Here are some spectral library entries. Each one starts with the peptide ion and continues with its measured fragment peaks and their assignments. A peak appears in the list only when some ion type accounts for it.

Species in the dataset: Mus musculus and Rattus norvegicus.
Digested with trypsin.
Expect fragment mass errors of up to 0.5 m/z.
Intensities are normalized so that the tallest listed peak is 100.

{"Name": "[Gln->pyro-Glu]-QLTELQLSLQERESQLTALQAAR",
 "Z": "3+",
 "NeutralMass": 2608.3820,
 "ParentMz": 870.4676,
 "peaks": [[437.20,12,"b4-H2O"],[445.29,18,"y4"],[455.27,20,"b4"],[558.35,33,"y5"],[568.34,27,"b5"],[629.39,32,"y6"],[672.60,24,"y12^2+"],[730.44,52,"y7"],[731.56,14,"y7 iso1"],[737.09,15,"y13^2+"],[776.69,24,"b13^2+"],[801.16,23,"y14^2+"],[820.11,12,"b14^2+"],[843.54,40,"y8"],[900.97,42,"y16^2+"],[940.77,93,"b16^2+"],[957.69,56,"y17^2+"],[971.64,16,"y9"],[991.50,39,"b17^2+"],[1017.77,100,"b18-H2O^2+"],[1021.58,20,"y18^2+"],[1182.92,46,"b21^2+"],[1218.47,11,"b22^2+"]]}
ID confidence: 99%

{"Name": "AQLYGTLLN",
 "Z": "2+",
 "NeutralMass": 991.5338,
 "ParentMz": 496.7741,
 "peaks": [[200.14,17,"b2"],[313.25,41,"b3"],[359.19,62,"y3"],[460.28,23,"y4"],[517.33,57,"y5"],[533.20,22,"b5"],[634.28,100,"b6"],[680.35,61,"y6"],[729.43,15,"b7-H2O"],[775.48,14,"y7-H2O"],[842.53,63,"b8-H2O"],[860.49,74,"b8"]]}
ID confidence: 99%

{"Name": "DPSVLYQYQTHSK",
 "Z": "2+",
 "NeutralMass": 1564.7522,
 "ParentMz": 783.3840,
 "peaks": [[282.05,19,"b3-H2O"],[353.16,5,"y3-H2O"],[381.28,12,"b4-H2O"],[399.22,5,"b4"],[472.24,15,"y4"],[484.28,5,"a5"],[512.29,20,"b5"],[584.44,6,"y9^2+"],[600.39,10,"y5"],[633.85,12,"y10^2+"],[657.41,5,"b6-H2O"],[675.27,22,"b6"],[677.42,11,"y11^2+"],[716.96,30,"y12-H2O^2+"],[725.93,100,"y12^2+"],[745.37,13,"y6-H2O"],[746.17,7,"y6-H2O iso1"],[803.46,8,"b7"],[891.58,31,"y7"],[966.61,10,"b8"],[1036.53,11,"y8-H2O"],[1054.54,70,"y8"],[1094.57,6,"b9"],[1149.66,7,"y9-H2O"],[1167.63,76,"y9"],[1195.59,5,"b10"],[1266.73,9,"y10"],[1332.77,5,"b11"],[1353.77,5,"y11"]]}
ID confidence: 99%

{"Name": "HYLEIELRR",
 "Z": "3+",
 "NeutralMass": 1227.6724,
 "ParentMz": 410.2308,
 "peaks": [[175.03,8,"y1"],[222.72,21,"y3^2+"],[273.14,12,"a2"],[301.09,14,"b2"],[343.80,36,"y5^2+"],[444.21,5,"y3"],[464.97,65,"y7^2+"],[543.31,11,"b4"],[544.40,2,"b4 iso1"],[546.53,100,"y8^2+"]]}
ID confidence: 99%